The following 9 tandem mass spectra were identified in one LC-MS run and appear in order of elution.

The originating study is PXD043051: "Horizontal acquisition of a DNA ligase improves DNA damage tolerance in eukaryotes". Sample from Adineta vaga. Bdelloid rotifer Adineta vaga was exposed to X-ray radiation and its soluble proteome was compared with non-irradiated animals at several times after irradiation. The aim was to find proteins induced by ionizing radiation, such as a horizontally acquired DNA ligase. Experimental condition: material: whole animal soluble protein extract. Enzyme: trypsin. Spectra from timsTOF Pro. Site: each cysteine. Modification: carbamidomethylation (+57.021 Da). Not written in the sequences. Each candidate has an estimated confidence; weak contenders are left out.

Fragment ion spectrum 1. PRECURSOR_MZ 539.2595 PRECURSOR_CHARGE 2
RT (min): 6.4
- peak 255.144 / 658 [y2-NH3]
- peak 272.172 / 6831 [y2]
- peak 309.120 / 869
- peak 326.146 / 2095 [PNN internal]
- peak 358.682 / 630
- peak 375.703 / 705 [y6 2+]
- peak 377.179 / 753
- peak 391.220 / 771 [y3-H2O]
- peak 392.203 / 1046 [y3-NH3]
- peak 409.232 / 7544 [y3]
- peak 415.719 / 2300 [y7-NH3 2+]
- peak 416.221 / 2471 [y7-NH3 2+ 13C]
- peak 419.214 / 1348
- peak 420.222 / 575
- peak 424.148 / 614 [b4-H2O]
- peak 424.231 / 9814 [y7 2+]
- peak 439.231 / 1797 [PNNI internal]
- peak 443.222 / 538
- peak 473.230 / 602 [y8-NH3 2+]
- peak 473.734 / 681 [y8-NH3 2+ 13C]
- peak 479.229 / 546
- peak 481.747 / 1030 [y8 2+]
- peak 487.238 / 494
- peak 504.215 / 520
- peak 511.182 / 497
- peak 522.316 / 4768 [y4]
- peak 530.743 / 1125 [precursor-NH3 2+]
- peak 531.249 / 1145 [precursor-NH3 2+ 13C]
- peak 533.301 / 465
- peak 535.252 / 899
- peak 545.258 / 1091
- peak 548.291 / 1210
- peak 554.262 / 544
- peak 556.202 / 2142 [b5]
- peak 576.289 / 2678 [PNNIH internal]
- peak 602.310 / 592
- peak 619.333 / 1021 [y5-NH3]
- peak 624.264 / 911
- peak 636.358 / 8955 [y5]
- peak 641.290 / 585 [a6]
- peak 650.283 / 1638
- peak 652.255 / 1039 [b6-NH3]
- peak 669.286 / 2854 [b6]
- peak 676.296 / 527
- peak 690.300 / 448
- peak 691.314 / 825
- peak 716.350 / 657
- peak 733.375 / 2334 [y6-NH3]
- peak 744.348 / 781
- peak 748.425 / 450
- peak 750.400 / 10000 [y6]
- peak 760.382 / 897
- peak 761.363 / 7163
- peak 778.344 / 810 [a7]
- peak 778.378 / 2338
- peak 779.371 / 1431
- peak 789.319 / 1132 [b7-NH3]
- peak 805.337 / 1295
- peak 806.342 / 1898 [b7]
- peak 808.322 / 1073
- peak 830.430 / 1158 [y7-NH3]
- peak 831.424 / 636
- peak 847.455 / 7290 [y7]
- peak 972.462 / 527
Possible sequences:
1) DDPNNIHPR 99%
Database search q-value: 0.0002

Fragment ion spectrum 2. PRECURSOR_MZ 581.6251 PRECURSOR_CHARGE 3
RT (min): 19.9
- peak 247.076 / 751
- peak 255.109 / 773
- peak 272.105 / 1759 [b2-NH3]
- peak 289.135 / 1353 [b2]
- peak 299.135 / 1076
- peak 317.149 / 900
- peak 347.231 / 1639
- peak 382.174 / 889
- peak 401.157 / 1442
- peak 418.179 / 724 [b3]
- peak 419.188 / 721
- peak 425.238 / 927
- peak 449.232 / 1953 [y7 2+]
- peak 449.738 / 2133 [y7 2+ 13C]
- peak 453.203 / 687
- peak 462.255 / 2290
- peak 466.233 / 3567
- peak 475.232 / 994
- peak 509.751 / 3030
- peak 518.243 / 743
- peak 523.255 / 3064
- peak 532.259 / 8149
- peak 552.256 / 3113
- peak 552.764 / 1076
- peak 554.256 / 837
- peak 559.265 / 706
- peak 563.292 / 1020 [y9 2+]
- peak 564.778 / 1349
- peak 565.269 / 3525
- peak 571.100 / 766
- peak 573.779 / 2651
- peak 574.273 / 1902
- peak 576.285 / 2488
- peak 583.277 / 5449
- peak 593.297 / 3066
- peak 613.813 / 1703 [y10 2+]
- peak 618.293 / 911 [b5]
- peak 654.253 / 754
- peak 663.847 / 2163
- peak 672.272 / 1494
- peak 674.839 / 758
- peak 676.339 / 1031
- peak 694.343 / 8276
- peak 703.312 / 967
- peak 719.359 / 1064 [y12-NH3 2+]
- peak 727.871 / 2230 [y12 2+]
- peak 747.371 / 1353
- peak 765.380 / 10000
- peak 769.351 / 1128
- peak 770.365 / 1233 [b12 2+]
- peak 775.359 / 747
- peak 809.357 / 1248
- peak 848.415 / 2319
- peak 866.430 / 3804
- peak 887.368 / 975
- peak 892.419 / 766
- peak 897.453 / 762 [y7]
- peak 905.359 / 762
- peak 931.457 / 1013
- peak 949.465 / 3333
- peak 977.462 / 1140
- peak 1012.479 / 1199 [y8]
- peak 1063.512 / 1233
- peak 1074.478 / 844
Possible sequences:
1) CKEVTIDNRPYYGK 90%
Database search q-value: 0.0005

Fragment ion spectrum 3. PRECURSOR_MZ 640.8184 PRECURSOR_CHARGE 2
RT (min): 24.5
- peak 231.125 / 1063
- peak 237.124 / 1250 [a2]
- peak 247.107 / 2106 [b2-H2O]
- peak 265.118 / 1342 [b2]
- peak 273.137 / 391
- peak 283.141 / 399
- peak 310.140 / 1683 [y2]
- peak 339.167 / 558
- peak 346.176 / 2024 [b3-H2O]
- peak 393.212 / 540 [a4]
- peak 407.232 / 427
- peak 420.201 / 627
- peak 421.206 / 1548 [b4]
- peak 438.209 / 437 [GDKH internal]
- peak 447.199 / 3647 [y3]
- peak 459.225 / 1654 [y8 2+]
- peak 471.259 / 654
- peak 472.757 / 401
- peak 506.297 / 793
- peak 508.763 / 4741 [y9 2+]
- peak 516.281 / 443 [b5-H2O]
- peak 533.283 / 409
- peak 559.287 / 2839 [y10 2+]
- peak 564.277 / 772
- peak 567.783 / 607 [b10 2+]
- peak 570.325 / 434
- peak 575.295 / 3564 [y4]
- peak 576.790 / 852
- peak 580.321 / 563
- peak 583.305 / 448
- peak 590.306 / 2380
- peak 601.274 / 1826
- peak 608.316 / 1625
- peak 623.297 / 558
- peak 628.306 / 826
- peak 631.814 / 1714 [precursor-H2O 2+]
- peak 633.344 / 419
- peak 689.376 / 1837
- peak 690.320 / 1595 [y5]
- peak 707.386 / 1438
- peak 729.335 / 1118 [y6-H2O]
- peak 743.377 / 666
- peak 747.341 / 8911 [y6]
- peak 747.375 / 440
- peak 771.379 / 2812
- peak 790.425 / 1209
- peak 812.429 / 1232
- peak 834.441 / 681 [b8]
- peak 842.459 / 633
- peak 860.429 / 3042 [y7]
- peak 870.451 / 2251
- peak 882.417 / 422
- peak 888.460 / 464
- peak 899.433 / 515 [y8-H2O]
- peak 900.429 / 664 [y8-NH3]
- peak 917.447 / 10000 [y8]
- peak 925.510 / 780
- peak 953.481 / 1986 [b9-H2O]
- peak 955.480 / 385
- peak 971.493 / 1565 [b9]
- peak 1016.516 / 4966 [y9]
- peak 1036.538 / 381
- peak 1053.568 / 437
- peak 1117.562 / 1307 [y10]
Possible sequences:
1) YTVGLGDKHYQ 99%
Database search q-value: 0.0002

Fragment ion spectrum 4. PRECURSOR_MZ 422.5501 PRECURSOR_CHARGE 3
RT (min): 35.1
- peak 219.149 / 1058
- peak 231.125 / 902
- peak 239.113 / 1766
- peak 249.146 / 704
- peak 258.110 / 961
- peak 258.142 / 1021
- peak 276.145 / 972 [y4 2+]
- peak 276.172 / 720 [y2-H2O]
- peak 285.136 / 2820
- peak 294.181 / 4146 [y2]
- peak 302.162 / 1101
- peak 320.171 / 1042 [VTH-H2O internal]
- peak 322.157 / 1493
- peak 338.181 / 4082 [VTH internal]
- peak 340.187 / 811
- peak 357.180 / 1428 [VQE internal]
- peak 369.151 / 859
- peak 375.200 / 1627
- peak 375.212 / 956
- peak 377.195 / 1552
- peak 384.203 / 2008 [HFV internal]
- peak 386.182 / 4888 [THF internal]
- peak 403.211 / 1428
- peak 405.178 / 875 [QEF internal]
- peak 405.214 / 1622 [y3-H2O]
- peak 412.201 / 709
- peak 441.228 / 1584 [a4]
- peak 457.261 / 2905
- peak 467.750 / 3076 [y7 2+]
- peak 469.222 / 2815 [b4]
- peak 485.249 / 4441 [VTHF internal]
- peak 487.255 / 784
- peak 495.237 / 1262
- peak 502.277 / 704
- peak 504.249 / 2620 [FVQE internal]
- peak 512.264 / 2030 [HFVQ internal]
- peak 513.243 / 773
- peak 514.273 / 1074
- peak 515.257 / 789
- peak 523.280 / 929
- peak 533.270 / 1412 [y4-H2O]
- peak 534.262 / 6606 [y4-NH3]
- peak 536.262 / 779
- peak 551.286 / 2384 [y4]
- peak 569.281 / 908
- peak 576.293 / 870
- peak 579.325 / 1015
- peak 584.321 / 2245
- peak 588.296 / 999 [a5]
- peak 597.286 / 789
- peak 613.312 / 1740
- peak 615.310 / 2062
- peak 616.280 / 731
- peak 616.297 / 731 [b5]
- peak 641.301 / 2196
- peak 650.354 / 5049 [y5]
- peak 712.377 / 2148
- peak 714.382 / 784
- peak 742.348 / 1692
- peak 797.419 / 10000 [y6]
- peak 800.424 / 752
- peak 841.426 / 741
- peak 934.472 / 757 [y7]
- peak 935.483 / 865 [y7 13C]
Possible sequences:
1) MVTHFVQEFK 99%
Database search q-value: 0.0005

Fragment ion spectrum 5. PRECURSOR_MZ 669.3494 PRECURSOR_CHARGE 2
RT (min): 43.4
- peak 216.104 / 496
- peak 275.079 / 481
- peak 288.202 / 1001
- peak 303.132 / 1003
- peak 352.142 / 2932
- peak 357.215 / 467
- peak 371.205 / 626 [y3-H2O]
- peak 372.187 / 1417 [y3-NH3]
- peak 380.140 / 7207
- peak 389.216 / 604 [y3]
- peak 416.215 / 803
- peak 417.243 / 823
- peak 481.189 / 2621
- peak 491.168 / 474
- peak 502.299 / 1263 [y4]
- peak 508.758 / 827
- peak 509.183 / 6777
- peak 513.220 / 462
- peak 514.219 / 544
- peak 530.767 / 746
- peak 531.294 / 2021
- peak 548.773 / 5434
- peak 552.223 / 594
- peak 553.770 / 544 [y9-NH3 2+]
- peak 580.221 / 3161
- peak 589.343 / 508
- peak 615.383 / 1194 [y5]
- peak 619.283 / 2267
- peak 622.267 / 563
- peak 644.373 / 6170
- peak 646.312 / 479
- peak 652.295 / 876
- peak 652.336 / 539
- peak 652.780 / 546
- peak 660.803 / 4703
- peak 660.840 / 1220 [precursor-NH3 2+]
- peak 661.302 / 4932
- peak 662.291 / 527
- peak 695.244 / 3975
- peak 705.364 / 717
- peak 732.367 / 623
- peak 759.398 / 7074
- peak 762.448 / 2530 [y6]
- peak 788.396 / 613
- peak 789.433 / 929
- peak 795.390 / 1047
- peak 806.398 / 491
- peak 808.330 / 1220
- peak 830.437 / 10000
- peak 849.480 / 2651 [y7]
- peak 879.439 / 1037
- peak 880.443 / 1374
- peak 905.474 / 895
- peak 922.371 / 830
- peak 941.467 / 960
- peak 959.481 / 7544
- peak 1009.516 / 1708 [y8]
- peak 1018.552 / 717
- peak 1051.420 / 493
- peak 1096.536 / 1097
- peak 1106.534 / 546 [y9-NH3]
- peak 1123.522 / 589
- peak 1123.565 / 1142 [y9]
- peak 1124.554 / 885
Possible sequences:
1) TLNCSFIIQNK 90%
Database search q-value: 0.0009

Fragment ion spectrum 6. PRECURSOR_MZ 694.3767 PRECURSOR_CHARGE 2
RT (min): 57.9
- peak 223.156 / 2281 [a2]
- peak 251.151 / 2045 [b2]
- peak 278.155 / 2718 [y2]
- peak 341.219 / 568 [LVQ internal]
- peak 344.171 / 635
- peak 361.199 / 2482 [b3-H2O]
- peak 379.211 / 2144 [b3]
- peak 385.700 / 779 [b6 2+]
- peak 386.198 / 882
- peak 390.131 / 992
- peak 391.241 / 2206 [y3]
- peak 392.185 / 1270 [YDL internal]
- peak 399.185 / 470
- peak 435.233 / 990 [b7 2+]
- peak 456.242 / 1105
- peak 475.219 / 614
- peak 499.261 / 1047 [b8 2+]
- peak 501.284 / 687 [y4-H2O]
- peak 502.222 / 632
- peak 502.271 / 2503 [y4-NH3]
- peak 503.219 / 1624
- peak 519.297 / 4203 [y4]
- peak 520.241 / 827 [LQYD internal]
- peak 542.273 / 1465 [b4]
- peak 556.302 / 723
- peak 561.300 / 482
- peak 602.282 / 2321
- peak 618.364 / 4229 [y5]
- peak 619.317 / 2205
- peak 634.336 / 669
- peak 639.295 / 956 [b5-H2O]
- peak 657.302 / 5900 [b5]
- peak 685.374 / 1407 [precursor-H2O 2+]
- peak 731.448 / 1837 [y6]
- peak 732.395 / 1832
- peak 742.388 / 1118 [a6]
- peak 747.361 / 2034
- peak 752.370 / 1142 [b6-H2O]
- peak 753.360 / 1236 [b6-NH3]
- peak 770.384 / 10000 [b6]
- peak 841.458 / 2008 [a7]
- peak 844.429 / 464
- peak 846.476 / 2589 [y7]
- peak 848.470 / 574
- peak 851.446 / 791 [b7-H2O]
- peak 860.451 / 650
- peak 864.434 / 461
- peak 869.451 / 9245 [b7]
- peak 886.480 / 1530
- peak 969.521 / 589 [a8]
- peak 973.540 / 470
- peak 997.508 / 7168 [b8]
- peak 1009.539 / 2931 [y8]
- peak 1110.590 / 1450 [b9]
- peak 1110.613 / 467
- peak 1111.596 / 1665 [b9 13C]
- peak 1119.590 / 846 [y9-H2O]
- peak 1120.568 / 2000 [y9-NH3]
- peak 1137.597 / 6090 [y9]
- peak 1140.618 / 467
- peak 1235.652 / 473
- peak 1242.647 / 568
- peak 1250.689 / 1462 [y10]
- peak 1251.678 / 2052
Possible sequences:
1) HLQYDLVQLMK 99%
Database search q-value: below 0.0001

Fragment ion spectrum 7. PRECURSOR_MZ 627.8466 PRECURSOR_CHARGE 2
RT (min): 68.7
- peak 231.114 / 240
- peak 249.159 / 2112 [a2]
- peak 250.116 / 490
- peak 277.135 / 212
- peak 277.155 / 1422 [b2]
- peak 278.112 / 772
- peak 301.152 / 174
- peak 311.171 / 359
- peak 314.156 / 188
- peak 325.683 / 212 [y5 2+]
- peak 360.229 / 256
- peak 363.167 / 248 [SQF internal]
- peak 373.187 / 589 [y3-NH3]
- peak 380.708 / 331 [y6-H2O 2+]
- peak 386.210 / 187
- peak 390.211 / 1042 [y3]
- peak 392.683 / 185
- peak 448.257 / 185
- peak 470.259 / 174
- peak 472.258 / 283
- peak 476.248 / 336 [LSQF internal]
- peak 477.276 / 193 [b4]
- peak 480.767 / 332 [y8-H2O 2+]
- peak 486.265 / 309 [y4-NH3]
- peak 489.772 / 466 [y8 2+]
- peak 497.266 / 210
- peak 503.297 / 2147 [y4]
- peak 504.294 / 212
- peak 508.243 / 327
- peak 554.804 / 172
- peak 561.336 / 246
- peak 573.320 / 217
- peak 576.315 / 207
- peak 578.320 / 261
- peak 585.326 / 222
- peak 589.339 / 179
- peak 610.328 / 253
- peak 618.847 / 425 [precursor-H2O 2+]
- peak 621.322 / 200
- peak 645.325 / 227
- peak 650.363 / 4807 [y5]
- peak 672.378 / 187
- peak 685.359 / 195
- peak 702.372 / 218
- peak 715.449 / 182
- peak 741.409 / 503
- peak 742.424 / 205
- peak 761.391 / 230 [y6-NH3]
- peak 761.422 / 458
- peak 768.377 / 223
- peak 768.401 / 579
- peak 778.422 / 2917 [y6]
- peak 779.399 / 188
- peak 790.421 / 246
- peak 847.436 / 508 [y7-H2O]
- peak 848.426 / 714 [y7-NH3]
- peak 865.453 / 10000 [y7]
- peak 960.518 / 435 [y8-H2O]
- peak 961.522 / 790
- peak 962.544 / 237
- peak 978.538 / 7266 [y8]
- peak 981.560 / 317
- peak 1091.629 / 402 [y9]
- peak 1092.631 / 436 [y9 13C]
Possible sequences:
1) YLLSQFLTNR 99%
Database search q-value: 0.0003

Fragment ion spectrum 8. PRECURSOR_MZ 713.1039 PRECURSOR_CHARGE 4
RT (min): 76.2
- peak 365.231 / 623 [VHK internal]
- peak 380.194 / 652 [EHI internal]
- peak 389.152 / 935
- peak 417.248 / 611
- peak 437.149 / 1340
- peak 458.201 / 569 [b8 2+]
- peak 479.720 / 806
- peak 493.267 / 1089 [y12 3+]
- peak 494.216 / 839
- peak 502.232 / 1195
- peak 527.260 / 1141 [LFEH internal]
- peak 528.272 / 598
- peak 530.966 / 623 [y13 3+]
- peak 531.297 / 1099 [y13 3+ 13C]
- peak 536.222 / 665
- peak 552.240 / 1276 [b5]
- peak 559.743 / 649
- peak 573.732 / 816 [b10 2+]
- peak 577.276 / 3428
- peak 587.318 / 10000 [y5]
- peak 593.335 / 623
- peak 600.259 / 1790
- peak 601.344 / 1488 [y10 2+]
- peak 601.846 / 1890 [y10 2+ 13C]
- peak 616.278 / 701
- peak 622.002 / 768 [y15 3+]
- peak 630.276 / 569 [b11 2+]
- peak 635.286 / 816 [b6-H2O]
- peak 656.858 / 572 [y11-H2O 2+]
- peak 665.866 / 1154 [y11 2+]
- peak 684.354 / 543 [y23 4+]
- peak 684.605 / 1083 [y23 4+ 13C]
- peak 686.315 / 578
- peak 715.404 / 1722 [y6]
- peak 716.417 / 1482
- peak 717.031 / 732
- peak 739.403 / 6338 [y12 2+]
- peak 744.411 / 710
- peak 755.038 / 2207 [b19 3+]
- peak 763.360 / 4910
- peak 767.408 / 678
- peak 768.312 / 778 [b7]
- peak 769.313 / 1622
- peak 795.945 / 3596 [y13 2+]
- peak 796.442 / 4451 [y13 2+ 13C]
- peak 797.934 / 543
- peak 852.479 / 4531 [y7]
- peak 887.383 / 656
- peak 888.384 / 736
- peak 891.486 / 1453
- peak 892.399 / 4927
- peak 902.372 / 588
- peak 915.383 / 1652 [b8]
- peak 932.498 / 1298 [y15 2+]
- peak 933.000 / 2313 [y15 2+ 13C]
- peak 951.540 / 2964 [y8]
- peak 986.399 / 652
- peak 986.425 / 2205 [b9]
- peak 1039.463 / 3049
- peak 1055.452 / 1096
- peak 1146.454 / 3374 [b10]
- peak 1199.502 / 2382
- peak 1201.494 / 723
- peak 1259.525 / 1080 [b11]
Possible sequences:
1) DEGLHTDFACLLFEHIVHKPSVER 99%
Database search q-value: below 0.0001

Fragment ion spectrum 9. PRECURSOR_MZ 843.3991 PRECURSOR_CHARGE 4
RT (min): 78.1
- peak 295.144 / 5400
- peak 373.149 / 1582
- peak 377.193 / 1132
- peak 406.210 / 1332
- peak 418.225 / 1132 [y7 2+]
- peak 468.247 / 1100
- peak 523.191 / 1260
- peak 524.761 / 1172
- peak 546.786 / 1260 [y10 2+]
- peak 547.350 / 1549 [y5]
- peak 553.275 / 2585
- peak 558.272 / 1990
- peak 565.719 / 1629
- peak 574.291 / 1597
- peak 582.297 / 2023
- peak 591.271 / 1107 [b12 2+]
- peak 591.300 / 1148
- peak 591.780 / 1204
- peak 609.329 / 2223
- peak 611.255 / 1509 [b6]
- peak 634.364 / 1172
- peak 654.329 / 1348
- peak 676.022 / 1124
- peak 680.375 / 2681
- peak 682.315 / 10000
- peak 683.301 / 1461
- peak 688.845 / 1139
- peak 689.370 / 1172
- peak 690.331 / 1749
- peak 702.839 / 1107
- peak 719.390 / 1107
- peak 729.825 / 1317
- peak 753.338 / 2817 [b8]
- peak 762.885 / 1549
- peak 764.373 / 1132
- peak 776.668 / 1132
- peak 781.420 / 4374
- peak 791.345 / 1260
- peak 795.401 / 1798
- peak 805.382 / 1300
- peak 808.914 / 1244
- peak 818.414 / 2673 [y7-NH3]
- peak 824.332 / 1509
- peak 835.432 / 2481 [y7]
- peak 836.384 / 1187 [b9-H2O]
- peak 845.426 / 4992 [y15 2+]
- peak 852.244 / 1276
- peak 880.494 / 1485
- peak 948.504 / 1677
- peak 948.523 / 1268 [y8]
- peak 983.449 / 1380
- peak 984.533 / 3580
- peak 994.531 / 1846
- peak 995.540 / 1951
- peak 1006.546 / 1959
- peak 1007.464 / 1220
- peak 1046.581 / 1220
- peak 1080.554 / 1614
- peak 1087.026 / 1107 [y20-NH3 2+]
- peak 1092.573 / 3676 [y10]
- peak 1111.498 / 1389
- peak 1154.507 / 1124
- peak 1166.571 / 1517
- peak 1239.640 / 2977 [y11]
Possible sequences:
1) (ac)-AAGTHMAATQQAADDQASSLYFSGICQTISVK 90%
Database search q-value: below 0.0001